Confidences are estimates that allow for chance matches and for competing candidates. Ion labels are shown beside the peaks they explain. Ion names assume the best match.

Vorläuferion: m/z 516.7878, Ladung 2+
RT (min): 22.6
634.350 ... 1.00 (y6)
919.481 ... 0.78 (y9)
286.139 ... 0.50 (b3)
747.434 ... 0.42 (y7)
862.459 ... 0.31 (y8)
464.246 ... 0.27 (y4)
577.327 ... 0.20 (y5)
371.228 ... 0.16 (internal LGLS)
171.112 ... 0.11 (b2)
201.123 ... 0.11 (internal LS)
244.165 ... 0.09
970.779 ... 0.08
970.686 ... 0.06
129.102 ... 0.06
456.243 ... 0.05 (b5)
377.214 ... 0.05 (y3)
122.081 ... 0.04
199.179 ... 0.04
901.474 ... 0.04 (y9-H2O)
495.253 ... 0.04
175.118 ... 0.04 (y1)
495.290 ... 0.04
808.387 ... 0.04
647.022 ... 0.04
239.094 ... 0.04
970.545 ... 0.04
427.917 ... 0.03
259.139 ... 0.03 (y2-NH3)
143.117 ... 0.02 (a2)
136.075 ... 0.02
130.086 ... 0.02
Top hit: IGDLGLSTTR [99%]
Calculated monoisotopic mass: 1031.5611 Da | Intensity explained: 86% | Bonds covered: 8 of 9 | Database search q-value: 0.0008 | Source protein: Kinase, WNK (SS50377_13025, V6M129) | Residues: 162-171 | Taxon: Spironucleus salmonicida

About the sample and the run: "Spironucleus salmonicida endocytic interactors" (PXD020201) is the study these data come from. Sampled organism(s): Spironucleus salmonicida. The study looks at the endocytic system of Giardia lamblia and related metamonads, including clathrin heavy chain (CHC) and light chain across lineages. For Spironucleus salmonicida, HA-tagged CHC interactors were identified by native (non-cross-linked) co-immunoprecipitation, with co-IPs from non-transgenic wild-type parasites as controls. Experimental condition: extract: native anti-HA co-immunoprecipitation eluate. Protein cleavage by trypsin. MS/MS acquired on Orbitrap Fusion Lumos.